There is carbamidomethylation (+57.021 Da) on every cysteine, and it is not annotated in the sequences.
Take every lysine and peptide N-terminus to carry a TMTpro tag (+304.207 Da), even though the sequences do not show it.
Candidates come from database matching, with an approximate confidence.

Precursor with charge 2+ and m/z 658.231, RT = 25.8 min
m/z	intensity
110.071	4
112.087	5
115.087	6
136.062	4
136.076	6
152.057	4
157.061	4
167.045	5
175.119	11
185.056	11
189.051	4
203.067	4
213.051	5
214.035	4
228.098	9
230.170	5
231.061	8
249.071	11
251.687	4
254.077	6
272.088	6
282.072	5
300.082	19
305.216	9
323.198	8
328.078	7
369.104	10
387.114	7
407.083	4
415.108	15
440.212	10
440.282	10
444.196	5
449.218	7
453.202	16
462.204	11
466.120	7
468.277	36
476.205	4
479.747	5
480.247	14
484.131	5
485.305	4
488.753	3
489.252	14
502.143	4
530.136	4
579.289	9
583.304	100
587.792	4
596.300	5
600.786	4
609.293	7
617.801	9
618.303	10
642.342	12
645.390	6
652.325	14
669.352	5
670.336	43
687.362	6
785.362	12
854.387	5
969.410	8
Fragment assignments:
136.076,immonium Y
185.056,internal DS-H2O
203.067,internal DS
231.061,y2-H2O
249.071,y2
305.216,intact tag
440.282,a1
468.277,b1
583.304,b2
642.342,a3
652.325,b3-H2O
670.336,b3
785.362,b4
854.387,b5-H3PO4
969.410,b6-H3PO4
Best hit: YDSDS(ph)DDD 0.99
Mods: phosphorylation on S5; Calculated mass: 1314.4461 Da; Bonds covered: 5 of 7; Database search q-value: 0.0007; From protein: Thioredoxin domain-containing protein 9 (TXNDC9, O14530); Residues: 219-226; Taxon: Homo sapiens

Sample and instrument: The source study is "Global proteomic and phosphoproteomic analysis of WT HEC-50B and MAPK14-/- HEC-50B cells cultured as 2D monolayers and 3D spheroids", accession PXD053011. The sample comes from Homo sapiens. Conditions of this sample: strain: HEC-50B; material: cells; time: 12 days culture; extract: phosphopeptides (Fe-NTA enrichment); mixed conditions: wild type and MAPK14 knockout, 2D monolayer and 3D spheroid; fraction: 1. For digestion, trypsin was used. Instrument: Orbitrap Exploris 480, HCD.